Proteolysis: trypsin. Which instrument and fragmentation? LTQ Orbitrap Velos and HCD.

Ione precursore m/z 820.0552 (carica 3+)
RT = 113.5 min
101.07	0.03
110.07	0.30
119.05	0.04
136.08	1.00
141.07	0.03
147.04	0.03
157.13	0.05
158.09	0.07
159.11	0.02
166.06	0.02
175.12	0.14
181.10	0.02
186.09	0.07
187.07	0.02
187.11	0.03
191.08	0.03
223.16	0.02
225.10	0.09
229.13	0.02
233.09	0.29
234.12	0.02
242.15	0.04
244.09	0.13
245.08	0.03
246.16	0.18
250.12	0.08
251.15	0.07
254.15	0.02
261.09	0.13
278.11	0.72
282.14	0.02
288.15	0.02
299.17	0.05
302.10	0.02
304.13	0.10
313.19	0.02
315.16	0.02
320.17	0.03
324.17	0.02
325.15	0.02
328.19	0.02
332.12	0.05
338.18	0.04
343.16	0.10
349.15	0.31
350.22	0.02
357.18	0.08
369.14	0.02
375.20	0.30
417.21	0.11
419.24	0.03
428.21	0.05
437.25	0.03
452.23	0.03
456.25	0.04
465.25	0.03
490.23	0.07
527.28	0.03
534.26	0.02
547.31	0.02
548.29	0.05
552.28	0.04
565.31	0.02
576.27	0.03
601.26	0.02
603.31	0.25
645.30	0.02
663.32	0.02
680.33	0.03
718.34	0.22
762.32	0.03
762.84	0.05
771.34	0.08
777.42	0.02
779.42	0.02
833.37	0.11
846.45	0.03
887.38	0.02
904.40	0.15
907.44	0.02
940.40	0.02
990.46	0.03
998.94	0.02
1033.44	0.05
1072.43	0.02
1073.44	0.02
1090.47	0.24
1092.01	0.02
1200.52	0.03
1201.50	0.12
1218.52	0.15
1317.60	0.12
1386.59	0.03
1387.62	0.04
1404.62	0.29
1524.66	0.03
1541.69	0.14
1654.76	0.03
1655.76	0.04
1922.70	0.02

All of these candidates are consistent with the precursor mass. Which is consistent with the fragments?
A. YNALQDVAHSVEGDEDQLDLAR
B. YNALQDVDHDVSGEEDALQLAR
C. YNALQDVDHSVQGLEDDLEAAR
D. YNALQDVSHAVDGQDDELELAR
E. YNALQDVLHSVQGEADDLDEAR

Option E, YNALQDVLHSVQGEADDLDEAR. For the b and y ions, the match counts are 6 for A, 5 for B, 5 for C, 6 for D and 18 for E.

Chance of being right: 99%
Ions assigned: 175.12 y1 +R; 246.16 y2 +A; 375.20 y3 +E; 490.23 y4 +D; 603.31 y5 +L; 718.34 y6 +D; 833.37 y7 +D; 904.40 y8 +A; 1033.44 y9 +E; 1090.47 y10 +G; 1218.52 y11 +Q; 1317.60 y12 +V; 1404.62 y13 +S; 1541.69 y14 +H; 771.34 y14++; 1654.76 y15 +L; 278.11 b2 +YN; 349.15 b3 +A; 158.09 y1-NH3; 229.13 y2-NH3; 887.38 y8-NH3; 1073.44 y10-NH3; 1200.52 y11-H2O; 1201.50 y11-NH3; 1524.66 y14-NH3; 762.84 y14-NH3++; 990.46 y18-NH3++; 261.09 b2-NH3; 332.12 b3-NH3; 250.12 a2; 159.11 int SV-CO; 186.09 int NA; 187.07 int GE; 187.11 int SV; 223.16 int LH-CO; 225.10 int HS; 242.15 int LQ; 244.09 int QD; 245.08 int DE; 251.15 int LH; 299.17 int NAL; 302.10 int ADD; 313.19 int ALQ; 315.16 int SVQ; 320.17 int LHS-H2O; 324.17 int HSV; 328.19 int DVL; 338.18 int LHS; 343.16 int QDV; 350.22 int VLH; 357.18 int LQD; 428.21 int ALQD; 437.25 int VLHS; 452.23 int HSVQ; 456.25 int LQDV; 465.25 int DVLH; 101.07 Imm-Q; 110.07 Imm-H; 136.08 Imm-Y; 1655.76 y15 13C